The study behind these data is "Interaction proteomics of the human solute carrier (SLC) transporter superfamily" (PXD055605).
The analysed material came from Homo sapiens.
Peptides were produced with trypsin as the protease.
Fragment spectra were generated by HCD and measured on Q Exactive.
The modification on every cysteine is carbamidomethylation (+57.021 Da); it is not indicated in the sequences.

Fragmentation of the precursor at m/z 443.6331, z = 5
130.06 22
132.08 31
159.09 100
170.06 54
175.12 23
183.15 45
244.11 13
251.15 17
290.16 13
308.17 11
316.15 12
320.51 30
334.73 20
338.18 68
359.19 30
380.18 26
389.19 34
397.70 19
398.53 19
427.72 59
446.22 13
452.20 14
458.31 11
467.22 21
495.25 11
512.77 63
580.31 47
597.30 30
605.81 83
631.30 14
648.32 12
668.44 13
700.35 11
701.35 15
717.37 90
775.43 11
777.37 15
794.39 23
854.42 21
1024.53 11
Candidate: WQHLTQPIWGLHHLEYR - 99%
Modified residues: none
Chemical formula: C105H148N30O24
Theoretical neutral mass: 2213.1283 Da
Error: +0.4 ppm
Explained intensity: 70%
Protein match: Sodium- and chloride-dependent creatine transporter 1 (SLC6A8, P48029)
Protein positions: 591-607
Protein's organism: Homo sapiens
Residues whose order the peaks leave open: W1-H3, L4-Q6, G10-L11
Peak labels:
130.06 22 none
132.08 31 none
159.09 100 W immonium
170.06 54 none
175.12 23 y1
183.15 45 none
244.11 13 internal-WG
251.15 17 internal-HL
290.16 13 none
308.17 11 internal-GLH
316.15 12 none
320.51 30 none
334.73 20 none
338.18 68 y2
359.19 30 y5 2+
380.18 26 none
389.19 34 b6-NH3 2+
397.70 19 b6 2+
398.53 19 none
427.72 59 y6 2+
446.22 13 b7 2+
452.20 14 b3
458.31 11 none
467.22 21 y3
495.25 11 none
512.77 63 y8 2+
580.31 47 y4
597.30 30 y9-NH3 2+
605.81 83 y9 2+
631.30 14 none
648.32 12 b5-H2O
668.44 13 none
700.35 11 y5-NH3
701.35 15 none
717.37 90 y5
775.43 11 none
777.37 15 b6-NH3
794.39 23 b6
854.42 21 y6
1024.53 11 y8